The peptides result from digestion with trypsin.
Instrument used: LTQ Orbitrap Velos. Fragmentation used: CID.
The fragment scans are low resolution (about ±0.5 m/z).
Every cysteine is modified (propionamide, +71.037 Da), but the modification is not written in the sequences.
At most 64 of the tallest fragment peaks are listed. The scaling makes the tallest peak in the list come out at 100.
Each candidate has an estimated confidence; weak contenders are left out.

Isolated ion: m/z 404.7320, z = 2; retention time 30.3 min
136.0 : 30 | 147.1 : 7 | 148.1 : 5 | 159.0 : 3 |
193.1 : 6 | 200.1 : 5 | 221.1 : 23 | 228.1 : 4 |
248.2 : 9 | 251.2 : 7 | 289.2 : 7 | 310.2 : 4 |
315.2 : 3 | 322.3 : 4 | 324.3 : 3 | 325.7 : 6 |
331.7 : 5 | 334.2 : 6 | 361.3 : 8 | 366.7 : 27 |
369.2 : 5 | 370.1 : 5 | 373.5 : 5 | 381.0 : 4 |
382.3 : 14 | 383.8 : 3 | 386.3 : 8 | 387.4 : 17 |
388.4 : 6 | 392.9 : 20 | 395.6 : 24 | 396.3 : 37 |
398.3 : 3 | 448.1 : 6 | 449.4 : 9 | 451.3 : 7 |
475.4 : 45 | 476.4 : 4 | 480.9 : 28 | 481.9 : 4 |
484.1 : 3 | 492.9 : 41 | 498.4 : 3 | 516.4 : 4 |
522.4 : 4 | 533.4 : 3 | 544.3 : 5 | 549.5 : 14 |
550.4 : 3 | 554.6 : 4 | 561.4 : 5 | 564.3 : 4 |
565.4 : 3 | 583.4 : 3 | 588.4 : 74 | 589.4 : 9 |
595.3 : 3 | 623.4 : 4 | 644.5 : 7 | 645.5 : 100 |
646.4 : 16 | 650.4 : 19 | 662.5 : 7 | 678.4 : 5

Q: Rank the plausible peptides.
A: YGINLTK
Estimated confidence: 99%

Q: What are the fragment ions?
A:
147.1 → y1
193.1 → a2
221.1 → b2
248.2 → y2
334.2 → b3
361.3 → y3
475.4 → y4
476.4 → y4 13C
544.3 → b5-17
561.4 → b5
588.4 → y5
589.4 → y5 13C
645.5 → y6
646.4 → y6 13C
662.5 → b6

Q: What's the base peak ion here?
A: At m/z 645.5 the ion is y6, which denotes the last 6 residues (GINLTK), charge 1+.

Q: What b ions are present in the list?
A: b2, b3, b5 and b6.

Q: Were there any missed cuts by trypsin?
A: No.